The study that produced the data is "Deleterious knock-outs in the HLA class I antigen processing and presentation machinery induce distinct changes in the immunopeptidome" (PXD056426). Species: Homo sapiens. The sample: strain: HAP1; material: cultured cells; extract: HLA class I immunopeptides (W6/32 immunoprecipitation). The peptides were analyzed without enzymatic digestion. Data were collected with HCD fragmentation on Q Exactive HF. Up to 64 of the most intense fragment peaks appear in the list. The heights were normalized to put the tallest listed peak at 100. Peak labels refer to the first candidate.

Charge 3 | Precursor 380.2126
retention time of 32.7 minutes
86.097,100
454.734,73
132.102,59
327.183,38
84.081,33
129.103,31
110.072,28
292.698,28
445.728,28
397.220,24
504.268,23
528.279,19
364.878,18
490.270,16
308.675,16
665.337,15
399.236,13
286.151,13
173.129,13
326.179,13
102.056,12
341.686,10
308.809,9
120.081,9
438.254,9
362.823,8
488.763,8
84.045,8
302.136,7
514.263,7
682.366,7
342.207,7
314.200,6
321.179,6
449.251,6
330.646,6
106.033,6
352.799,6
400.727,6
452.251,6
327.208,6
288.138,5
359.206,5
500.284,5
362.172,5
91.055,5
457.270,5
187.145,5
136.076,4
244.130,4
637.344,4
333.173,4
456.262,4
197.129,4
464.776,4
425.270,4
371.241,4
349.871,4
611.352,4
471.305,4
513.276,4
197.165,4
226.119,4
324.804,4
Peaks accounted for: y1 at 132.10, y5 at 611.35, b2 at 286.15, b3 at 399.24, b4 at 528.28, b5 at 665.34, b5(2+) at 333.17, b6(2+) at 397.22, b7(2+) at 454.73, b8(2+) at 504.27, y4-17 at 457.27, b7-18(2+) at 445.73, a3 at 371.24, a4 at 500.28, a5 at 637.34, internal KD at 244.13, E-18 immonium at 84.05, K-17 immonium at 84.08, L/I immonium at 86.10, E immonium at 102.06, H immonium at 110.07
Peptide call: RELEHKDVL (confident, 99%)
Mods: none
Elemental formula: C49H83N15O16
Share of listed intensity explained: 56%
Cleavages seen: 7 of 8
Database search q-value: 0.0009
Source protein: Dixin (DIXDC1, Q155Q3)
Residues: 460-468
Neutral mass: 1137.616 Da
Residues the ladder does not order: R1-E2